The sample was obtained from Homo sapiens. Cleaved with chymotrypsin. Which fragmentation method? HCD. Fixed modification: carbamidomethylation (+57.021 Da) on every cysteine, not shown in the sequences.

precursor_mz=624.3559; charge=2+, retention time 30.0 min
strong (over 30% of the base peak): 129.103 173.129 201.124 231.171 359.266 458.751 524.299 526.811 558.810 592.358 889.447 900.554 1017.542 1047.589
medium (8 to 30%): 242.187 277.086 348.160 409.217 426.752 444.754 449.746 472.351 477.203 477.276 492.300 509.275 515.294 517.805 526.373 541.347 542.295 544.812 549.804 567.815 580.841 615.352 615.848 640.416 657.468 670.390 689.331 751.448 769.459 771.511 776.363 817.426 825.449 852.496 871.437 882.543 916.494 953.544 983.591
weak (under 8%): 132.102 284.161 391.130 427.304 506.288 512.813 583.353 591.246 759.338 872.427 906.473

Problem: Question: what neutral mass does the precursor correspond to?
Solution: Taking the proton mass 1.00728 off the m/z and then multiplying by 2 gives 1246.697 Da.

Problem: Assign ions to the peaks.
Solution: 132.102 -> y1 +L, 231.171 -> y2 +V, 359.266 -> y3 +K, 472.351 -> y4 +I, 657.468 -> y6 +GK, 771.511 -> y7 +N, 900.554 -> y8 +E, 1047.589 -> y9 +M[Oxidation], 524.299 -> y9++, 580.841 -> y10++ +L, 201.124 -> b2 +SL, 348.160 -> b3 +M[Oxidation], 477.203 -> b4 +E, 591.246 -> b5 +N, 776.363 -> b7 +GK, 889.447 -> b8 +I, 1017.542 -> b9 +K, 509.275 -> b9++, 558.810 -> b10++ +V, 882.543 -> y8-H2O, 983.591 -> y9-CH4SO, 492.300 -> y9-CH4SO++, 515.294 -> y9-H2O++, 284.161 -> b3-CH4SO, 759.338 -> b7-NH3, 825.449 -> b8-CH4SO, 871.437 -> b8-H2O, 872.427 -> b8-NH3, 953.544 -> b9-CH4SO, 549.804 -> b10-H2O++, 173.129 -> a2, 592.358 -> prec-CH4SO++, 615.352 -> prec-H2O++, 615.848 -> prec-NH3++, 242.187 -> KI internal, 277.086 -> M[Oxidation]E internal, 391.130 -> M[Oxidation]EN internal, 427.304 -> GKIK internal

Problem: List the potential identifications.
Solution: {"SLM[Oxidation]ENGKIKVL": "firm, 99%"}

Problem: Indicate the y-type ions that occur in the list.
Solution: y1, y2, y3, y4, y6, y7, y8, y9 and y10.

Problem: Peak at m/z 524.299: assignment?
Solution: At m/z 524.299: y9++, corresponding to the last 9 residues (MENGKIKVL), charge 2+.

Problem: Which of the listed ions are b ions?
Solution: b2, b3, b4, b5, b7, b8, b9 and b10.